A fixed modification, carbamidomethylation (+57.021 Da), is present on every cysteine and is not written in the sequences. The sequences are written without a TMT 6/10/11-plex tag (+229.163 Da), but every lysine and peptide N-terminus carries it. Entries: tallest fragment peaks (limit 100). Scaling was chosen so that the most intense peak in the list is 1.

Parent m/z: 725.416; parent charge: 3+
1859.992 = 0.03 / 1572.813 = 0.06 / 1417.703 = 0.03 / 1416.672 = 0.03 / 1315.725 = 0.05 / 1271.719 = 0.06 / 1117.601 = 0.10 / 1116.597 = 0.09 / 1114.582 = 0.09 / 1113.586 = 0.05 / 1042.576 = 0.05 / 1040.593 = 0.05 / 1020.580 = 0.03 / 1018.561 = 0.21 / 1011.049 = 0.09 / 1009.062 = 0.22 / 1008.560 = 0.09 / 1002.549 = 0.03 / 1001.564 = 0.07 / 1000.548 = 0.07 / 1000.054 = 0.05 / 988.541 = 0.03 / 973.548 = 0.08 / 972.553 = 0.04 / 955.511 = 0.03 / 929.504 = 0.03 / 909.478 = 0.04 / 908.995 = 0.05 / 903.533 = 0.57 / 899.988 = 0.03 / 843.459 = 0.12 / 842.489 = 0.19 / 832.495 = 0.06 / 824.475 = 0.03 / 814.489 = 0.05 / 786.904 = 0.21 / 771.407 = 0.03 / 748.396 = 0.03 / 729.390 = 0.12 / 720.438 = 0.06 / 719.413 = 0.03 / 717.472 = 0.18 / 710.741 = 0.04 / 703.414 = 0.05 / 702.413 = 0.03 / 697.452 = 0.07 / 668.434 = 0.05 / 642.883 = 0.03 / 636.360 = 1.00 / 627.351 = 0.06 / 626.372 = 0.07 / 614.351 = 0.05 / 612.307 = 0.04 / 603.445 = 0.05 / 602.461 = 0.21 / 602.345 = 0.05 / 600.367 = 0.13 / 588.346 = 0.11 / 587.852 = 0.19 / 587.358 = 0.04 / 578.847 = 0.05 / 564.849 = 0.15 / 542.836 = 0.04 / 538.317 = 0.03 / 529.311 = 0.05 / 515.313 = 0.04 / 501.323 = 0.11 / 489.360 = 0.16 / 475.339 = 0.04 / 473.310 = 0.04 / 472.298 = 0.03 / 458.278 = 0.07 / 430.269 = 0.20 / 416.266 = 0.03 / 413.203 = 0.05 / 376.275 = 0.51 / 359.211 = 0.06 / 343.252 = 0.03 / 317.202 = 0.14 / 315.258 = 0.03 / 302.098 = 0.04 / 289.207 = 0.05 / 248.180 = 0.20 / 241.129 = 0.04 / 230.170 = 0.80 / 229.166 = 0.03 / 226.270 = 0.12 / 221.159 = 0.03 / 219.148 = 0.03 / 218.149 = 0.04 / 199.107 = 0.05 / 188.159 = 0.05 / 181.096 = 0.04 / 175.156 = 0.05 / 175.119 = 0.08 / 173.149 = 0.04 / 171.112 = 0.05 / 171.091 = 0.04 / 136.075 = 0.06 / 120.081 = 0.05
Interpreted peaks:
* 376.275 = y1
* 489.360 = y2
* 717.472 = y4
* 832.495 = y5
* 903.533 = y6
* 1018.561 = y7
* 1315.725 = y10
* 317.202 = b1
* 501.323 = b3
* 703.414 = b5
* 430.269 = b6++
* 529.311 = b8++
* 578.847 = b9++
* 1271.719 = b10
* 636.360 = b10++
* 729.390 = b12++
* 1572.813 = b13
* 786.904 = b13++
* 843.459 = b14++
* 899.988 = b15++
* 814.489 = y5-H2O
* 1000.548 = y7-H2O
* 842.489 = b6-NH3
* 1040.593 = b8-NH3
* 627.351 = b10-H2O++
* 289.207 = a1
* 719.413 = prec-H2O+++
* 171.112 = int(PT-CO)
* 181.096 = int(PT-H2O)
* 199.107 = int(PT)
* 302.098 = int(N[Deamidated]AD)
* 413.203 = int(PTVN[Deamidated])
* 230.170 = whole tag
Possible peptides:
- SLATTRPTVN[Deamidated]ADDLLK (0.99)
Modifications: deamidation on N10 | Formula: C89[13C]8H166N22[15N]2O31 | Calculated mass: 2173.2360 Da | Intensity explained: 57% | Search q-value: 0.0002 | Protein's organism: Homo sapiens | Measured neutral mass: 2173.226 Da

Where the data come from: Sample source (organism): Homo sapiens. The sample: strain: SaOS-2; material: osteosarcoma cells; tmt mix: MST4 overexpression and empty vector control, three replicates each. The peptides come from proteins digested with trypsin. The instrument in this experiment was Orbitrap Fusion; ions were fragmented by HCD.